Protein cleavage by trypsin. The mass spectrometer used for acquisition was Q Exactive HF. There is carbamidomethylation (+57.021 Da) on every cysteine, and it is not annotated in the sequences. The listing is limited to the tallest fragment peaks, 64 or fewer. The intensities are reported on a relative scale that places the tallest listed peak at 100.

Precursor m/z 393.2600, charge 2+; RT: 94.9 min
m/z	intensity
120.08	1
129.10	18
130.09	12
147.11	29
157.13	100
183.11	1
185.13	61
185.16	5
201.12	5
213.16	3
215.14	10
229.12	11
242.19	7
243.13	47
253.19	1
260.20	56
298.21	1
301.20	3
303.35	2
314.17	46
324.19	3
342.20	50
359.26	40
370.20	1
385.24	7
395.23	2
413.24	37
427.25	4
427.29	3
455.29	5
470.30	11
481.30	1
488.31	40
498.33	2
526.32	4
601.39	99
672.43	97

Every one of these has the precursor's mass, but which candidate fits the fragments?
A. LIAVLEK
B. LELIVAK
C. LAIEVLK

LAIEVLK, option C.

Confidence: confident, 99%
Peak labels:
129.10: y1-H2O
130.09: y1-NH3
147.11: y1
157.13: a2
185.13: b2
185.16: int VL-CO
201.12: int EV-CO
213.16: int VL
215.14: int IE-CO
229.12: int EV
242.19: y2-H2O
243.13: int IE
260.20: y2
298.21: b3
301.20: y5²⁺
314.17: int AIE
324.19: int IEV-H2O
342.20: int IEV
359.26: y3
413.24: int AIEV
427.25: b4
455.29: int IEVL
470.30: y4-H2O
488.31: y4
498.33: a5
526.32: b5
601.39: y5
672.43: y6